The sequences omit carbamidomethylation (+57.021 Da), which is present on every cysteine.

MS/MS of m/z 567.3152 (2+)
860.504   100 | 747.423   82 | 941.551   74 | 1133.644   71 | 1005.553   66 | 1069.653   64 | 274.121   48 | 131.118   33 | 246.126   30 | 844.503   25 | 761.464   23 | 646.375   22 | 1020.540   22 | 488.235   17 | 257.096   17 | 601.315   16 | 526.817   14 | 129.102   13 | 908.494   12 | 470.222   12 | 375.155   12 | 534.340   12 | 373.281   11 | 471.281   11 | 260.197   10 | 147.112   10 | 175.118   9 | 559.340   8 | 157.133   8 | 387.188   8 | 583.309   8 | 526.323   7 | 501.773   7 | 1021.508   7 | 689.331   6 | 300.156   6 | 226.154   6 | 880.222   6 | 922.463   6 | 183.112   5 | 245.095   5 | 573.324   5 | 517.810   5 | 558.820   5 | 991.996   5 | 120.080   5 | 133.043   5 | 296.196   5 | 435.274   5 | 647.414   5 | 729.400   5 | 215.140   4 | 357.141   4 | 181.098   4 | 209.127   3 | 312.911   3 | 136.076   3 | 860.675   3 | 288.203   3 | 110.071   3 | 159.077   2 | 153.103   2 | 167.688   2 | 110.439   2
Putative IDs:
1) LCLTSGEIIK, high, 99%
Modified residues: only the fixed ones; Calculated mass: 1132.6162 Da; Matched intensity: 37%; Bonds covered: 8 of 9; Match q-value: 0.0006; Protein match: AAA+ ATPase domain-containing protein (g.12334, A0A1B6F3E5)
Peaks accounted for:
| m/z | ion |
|---|---|
| 129.10 | y1-H2O |
| 133.04 | C(cam) immonium |
| 147.11 | y1 |
| 246.13 | a2 |
| 260.20 | y2 |
| 274.12 | b2 |
| 300.16 | internal GEI |
| 373.28 | y3 |
| 387.19 | internal SGEI |
| 501.77 | y9-H2O++ |
| 559.34 | y5 |
| 646.38 | y6 |
| 747.42 | y7 |
| 860.50 | y8 |
| 1020.54 | y9 |

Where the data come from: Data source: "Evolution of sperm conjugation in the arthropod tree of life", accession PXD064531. Experimental condition: organism: Lepyronia quadrangularis; material: spermatostyles (pooled from several males); extract: SDS-PAGE gel slice, in-gel tryptic digest; fraction: gel slice 1. Protein digestion was performed with trypsin. MS instrument: Orbitrap Fusion Lumos.